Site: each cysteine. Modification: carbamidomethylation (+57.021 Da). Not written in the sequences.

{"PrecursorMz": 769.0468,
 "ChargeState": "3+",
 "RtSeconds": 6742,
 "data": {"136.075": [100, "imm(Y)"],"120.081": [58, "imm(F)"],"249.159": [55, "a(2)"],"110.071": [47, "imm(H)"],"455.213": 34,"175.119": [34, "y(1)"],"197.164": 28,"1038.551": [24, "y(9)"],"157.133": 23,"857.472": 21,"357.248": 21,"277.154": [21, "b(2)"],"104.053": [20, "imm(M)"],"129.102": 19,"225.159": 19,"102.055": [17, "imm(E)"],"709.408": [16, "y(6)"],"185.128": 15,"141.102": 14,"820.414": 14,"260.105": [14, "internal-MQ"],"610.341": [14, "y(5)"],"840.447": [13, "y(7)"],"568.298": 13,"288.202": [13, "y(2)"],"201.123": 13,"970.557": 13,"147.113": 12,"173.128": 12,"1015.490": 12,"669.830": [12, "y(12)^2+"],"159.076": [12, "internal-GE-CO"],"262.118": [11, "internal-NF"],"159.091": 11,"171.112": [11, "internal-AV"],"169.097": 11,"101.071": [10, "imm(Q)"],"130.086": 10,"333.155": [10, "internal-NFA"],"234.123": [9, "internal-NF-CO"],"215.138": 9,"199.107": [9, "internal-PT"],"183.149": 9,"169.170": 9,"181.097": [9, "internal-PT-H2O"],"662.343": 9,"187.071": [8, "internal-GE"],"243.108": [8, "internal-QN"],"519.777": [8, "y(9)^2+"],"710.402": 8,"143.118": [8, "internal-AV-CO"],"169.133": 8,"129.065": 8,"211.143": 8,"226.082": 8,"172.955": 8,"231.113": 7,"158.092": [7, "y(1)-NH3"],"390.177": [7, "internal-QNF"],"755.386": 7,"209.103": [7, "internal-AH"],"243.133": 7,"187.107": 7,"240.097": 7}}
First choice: YIMQNFAVGENPTMVNAHLR
Match probability: 0.90
Modified residues: none
Molecular formula: C101H157N29O29S2
Theoretical neutral mass: 2304.1143 Da
Precursor mass error: +1.8 ppm
Matched intensity: 58%
Cleavages seen: 8 of 19
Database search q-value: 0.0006
Measured neutral mass: 2304.119 Da
Order taken from the database: Y1-I2, M3-V8, G9-N11, P12-T13, N16-H18

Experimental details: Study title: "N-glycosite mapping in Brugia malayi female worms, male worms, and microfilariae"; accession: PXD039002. Sample source (organism): Brugia malayi. Sample conditions: material: microfilariae; time: microfilariae; treatment: PNGase F deglycosylation in 18O water; extract: total tryptic peptides (no enrichment). Peptides were produced with trypsin as the protease. Spectra were acquired by HCD fragmentation; the instrument was Q Exactive.